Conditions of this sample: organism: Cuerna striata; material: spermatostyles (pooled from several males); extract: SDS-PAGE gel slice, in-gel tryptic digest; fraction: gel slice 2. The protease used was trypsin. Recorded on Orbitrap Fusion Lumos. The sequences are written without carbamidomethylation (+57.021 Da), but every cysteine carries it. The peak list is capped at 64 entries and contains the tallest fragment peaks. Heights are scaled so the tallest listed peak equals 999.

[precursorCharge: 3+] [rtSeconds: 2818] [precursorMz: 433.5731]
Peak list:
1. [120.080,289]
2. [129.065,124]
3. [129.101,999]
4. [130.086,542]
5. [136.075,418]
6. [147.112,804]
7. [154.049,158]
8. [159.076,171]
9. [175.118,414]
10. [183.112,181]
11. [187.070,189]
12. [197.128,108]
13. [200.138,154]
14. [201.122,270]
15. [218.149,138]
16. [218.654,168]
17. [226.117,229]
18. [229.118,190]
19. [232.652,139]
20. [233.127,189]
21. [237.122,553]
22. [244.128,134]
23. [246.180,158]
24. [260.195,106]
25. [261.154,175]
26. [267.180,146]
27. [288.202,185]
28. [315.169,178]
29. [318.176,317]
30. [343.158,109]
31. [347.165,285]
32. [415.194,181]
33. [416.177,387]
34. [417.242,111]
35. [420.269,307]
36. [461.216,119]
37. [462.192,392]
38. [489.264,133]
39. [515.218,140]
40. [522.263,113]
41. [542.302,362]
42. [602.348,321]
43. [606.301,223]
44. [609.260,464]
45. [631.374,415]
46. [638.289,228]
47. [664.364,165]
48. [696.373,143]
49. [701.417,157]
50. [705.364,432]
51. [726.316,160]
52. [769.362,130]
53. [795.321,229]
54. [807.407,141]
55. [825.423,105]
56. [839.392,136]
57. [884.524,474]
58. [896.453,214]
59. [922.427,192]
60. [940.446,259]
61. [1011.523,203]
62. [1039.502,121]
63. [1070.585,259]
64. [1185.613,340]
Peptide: LDADGRPNLTVK
Match probability: 99%
Precursor mass error: -1.2 ppm | Source protein: Staphylococcal nuclease domain-containing protein 1 (g.22034, A0A1B6EL67) | Location: 219-230 | Measured neutral mass: 1297.697 Da
Identified fragments: 129.101 = y(1)-H2O; 130.086 = y(1)-NH3; 147.112 = y(1); 201.122 = a(2); 229.118 = b(2); 246.180 = y(2); 839.392 = b(8); 884.524 = y(8); 1070.585 = y(10); 1185.613 = y(11)